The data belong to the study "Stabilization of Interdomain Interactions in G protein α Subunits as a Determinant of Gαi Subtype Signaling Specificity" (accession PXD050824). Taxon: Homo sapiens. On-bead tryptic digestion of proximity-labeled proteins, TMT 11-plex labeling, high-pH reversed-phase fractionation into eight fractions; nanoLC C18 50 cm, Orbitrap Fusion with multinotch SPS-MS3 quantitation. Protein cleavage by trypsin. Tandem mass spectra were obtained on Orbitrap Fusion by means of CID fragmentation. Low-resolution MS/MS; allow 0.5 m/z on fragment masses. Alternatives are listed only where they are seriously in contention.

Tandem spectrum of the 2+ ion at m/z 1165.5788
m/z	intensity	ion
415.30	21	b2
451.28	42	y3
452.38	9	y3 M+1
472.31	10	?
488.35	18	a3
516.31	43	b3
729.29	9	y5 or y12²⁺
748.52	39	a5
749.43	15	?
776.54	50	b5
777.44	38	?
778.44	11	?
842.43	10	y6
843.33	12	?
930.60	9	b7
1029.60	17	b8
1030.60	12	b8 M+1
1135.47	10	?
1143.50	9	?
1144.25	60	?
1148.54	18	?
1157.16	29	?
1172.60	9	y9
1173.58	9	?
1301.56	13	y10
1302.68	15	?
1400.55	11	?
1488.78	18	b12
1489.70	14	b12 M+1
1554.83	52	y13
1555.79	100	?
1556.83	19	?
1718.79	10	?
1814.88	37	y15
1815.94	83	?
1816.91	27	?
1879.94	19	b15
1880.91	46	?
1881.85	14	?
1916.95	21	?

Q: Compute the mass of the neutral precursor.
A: Multiplying (m/z − 1.00728) by 2 gives a neutral mass of 2329.143 Da.

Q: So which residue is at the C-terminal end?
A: Arginine (R).

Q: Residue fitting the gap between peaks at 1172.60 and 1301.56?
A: The distance between the peaks is 128.96, which fits the residue mass of glutamate (E), 129.04.

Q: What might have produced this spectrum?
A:
#1 [TMT6plex]-GQTPYPGVENSEIYDYLR: 0.99